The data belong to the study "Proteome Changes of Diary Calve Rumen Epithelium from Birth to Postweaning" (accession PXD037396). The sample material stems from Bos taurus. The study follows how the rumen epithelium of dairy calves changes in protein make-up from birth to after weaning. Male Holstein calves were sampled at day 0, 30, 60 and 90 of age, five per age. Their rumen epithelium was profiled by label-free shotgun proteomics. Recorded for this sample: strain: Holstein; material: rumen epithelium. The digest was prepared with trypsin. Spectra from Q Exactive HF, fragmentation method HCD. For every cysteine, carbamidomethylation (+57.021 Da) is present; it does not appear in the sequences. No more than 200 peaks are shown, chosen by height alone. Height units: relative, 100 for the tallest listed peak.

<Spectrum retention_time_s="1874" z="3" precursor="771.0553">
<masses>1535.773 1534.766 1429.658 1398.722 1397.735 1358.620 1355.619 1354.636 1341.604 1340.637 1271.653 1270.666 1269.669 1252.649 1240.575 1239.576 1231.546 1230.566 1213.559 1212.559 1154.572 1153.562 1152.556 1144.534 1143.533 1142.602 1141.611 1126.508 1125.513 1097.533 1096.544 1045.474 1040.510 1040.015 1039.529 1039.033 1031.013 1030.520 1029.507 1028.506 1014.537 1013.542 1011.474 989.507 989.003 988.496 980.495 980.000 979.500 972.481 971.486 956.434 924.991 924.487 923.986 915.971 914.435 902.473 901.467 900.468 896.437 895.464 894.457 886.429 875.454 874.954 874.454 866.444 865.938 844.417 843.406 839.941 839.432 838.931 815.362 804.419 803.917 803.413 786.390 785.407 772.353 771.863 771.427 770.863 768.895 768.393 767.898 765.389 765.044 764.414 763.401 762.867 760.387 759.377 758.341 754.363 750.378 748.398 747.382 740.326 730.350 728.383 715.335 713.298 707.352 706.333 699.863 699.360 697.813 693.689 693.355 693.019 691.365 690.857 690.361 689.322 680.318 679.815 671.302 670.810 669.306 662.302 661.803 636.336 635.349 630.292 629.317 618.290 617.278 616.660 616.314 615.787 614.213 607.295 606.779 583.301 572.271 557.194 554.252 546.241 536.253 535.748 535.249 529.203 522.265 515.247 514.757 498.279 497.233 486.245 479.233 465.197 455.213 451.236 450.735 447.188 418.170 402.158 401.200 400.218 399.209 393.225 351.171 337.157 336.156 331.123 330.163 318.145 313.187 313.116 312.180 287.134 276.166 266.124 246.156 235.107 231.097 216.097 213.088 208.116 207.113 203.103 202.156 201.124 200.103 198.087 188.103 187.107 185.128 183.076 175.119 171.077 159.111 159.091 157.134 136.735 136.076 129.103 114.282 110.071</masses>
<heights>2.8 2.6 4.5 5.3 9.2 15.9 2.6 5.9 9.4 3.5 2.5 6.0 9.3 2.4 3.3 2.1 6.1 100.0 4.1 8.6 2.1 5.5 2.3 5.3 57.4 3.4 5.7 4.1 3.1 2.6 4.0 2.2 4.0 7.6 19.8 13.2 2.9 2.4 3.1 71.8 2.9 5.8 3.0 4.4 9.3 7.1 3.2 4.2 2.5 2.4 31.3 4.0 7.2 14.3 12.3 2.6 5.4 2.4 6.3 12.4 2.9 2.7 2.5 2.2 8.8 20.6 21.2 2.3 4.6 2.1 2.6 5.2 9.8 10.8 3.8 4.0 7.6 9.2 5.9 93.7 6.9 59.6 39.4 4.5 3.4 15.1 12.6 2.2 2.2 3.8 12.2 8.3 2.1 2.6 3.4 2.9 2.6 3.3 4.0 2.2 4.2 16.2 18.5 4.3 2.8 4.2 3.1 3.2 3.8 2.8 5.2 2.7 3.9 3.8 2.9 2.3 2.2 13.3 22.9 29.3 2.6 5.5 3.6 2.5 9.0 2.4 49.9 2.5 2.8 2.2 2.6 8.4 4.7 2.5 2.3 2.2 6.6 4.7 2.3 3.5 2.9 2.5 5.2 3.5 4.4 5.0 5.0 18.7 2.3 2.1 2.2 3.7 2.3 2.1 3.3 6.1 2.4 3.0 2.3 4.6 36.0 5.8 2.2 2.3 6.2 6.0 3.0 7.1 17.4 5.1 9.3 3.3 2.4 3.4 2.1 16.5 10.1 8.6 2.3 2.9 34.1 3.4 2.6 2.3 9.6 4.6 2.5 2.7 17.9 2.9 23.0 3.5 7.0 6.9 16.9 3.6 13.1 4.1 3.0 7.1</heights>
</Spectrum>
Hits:
* AYTEVAAAHQQQLHQLEFAR, 0.99
Modifications: none; Formula: C102H155N31O31; Calculated monoisotopic mass: 2310.1505 Da; Share of listed intensity explained: 33%; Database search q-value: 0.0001; From protein: Envoplakin (EVPL, E1B9N6); Location: 857-876; Species: Bos taurus; Neutral mass: 2310.144 Da; Residues whose order the peaks leave open: none
Explained peaks: 207.113 (a2), 175.119 (y1), 874.454 (y15^2), 874.954 (y15^2 isotope), 1039.529 (y18^2 isotope), 498.279 (y8-H2O^2), 313.187 (internal-VAAA), 235.107 (b2), 768.393 (y12^2 isotope), 924.487 (y16^2 isotope), 1039.033 (y18^2), 136.076 (imm Y), 767.898 (y12^2), 900.468 (y7), 923.986 (y16^2), 763.401 (y6), 838.931 (y14^2), 839.432 (y14^2 isotope), 1269.669 (y10), 989.003 (y17^2 isotope), 803.413 (y13^2), 1397.735 (y11), 635.349 (y5), 875.454 (y15^2 2nd isotope), 803.917 (y13^2 isotope), 924.991 (y16^2 2nd isotope), 988.496 (y17^2), 318.145 (b3-H2O), 110.071 (imm H), 901.467 (y7 isotope), 336.156 (b3), 447.188 (b4-H2O), 1270.666 (y10 isotope), 1013.542 (y8), 393.225 (y3), 1141.611 (y9), 914.435 (b9), 839.941 (y14^2 2nd isotope), 693.355 (y18^3 isotope), 865.938 (y15-NH3^2), 989.507 (y17^2 2nd isotope), 522.265 (y4), 980.000 (y17-NH3^2), 706.333 (b7), 747.382 (y19^3), 804.419 (y13^2 2nd isotope), 690.857 (y11-NH3^2), 465.197 (b4), 768.895 (y12^2 2nd isotope), 450.735 (y7^2), 699.360 (y11^2), 980.495 (y17-NH3^2 isotope), 699.863 (y11^2 isotope), 330.163 (internal-TEV), 1014.537 (y8 isotope), 208.116 (a2 isotope), 690.361 (y11-H2O^2), 1535.773 (y12 isotope), 693.689 (y18^3 2nd isotope), 693.019 (y18^3), 1534.766 (y12), 979.500 (y17-H2O^2), 902.473 (y7 2nd isotope), 1252.649 (y10-NH3), 401.200 (internal-TEVA), 866.444 (y15-NH3^2 isotope), 337.157 (b3 isotope), 1152.556 (b11-H2O), 765.044 (parent-H2O^3), 765.389 (parent-NH3^3), 246.156 (y2), 451.236 (y7^2 isotope)